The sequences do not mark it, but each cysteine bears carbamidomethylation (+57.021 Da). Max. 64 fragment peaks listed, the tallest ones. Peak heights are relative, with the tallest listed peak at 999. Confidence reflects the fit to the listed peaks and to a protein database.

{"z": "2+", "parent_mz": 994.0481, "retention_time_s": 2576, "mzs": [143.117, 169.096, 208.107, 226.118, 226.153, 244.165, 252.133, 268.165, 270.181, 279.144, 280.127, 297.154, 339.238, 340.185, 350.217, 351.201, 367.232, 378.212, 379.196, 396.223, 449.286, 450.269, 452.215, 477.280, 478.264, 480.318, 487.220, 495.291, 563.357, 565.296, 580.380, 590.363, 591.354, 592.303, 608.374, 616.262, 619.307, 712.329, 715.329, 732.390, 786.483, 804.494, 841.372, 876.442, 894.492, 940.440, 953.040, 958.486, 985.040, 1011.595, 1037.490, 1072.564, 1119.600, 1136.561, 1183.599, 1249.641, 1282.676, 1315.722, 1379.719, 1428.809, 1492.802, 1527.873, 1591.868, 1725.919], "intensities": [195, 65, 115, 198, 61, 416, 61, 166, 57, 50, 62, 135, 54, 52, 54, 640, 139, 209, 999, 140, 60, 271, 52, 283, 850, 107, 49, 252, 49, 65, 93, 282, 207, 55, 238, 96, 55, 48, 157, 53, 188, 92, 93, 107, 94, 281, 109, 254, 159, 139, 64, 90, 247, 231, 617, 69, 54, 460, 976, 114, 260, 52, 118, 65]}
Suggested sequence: QPAVVLPVPQPEIM[Oxidation]EVPK
Confidence: secure
Close rivals: none
PTMs: oxidation on M14 | Monoisotopic mass: 1986.0860 Da | Share of listed intensity explained: 78% | Bond coverage: 11 of 17 | Source protein: Beta-casein (CSN2, P05814) | Organism: Homo sapiens | Precursor neutral mass: 1986.082 Da | Order not fixed by the main ion series: Q1-P2, P9-Q10, P11-E12, M14-V16, P17-K18
Fragment assignments: 169.096 -> internal-PA | 208.107 -> b2-H2O | 226.118 -> b2 | 226.153 -> y2-H2O | 244.165 -> y2 | 268.165 -> internal-PAV | 270.181 -> internal-AVV | 279.144 -> b3-H2O | 280.127 -> b3-NH3 | 297.154 -> b3 | 340.185 -> internal-PEI | 367.232 -> internal-PAVV | 378.212 -> b4-H2O | 379.196 -> b4-NH3 | 396.223 -> b4 | 452.215 -> internal-PQPE | 477.280 -> b5-H2O | 478.264 -> b5-NH3 | 480.318 -> internal-PAVVL | 487.220 -> internal-PEIM[Oxidation] | 495.291 -> b5 | 565.296 -> internal-PQPEI | 580.380 -> a6 | 590.363 -> b6-H2O | 592.303 -> y10++ | 608.374 -> b6 | 616.262 -> internal-PEIM[Oxidation]E | 619.307 -> y5 | 712.329 -> internal-PQPEIM[Oxidation] | 715.329 -> internal-PEIM[Oxidation]EV | 732.390 -> y6 | 786.483 -> b8-H2O | 804.494 -> b8 | 894.492 -> y8-CH4SO | 958.486 -> y8 | 985.040 -> parent-H2O++ | 1011.595 -> b10-H2O | 1119.600 -> y10-CH4SO | 1183.599 -> y10 | 1282.676 -> y11 | 1315.722 -> y12-CH4SO | 1379.719 -> y12 | 1428.809 -> y13-CH4SO | 1492.802 -> y13 | 1527.873 -> y14-CH4SO | 1591.868 -> y14 | 1725.919 -> b16-H2O

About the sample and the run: In terms of species, the sample is from Homo sapiens. Sample conditions: material: breast milk. Fragmented using HCD.